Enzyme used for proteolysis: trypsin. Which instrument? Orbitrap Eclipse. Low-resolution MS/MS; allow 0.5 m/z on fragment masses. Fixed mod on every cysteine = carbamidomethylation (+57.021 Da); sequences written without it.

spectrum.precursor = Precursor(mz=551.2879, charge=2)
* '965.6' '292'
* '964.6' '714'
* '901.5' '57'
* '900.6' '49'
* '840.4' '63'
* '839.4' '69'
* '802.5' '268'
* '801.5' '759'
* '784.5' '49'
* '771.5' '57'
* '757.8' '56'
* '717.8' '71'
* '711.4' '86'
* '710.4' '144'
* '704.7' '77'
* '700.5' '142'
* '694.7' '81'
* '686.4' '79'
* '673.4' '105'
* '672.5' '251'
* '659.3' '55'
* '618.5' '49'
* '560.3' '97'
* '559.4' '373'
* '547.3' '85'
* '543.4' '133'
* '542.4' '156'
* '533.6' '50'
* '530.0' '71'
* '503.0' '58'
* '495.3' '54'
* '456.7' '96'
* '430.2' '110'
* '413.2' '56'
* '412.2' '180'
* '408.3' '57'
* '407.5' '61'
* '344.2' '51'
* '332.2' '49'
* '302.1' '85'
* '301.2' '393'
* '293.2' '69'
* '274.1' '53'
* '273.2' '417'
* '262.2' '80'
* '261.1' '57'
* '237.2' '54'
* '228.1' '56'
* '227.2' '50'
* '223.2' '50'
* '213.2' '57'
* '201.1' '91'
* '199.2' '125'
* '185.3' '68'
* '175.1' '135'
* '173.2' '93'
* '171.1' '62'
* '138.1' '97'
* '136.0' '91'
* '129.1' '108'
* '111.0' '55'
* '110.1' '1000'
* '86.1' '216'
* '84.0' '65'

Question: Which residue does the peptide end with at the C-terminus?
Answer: Arginine (R)

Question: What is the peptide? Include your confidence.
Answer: HYELPTVSR
Confidence in the match: 99%
Alternatives: none close

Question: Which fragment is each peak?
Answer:
86.1	immonium L/I
136.0	immonium Y
175.1	y1
262.2	y2
273.2	a2
301.2	b2
344.2	y3-NH3
412.2	b3-H2O
430.2	b3
559.4	y5
560.3	y5 iso1
672.5	y6
673.4	y6 iso1
784.5	y7-NH3
801.5	y7
802.5	y7 iso1
964.6	y8
965.6	y8 iso1

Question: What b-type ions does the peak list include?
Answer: b2 and b3.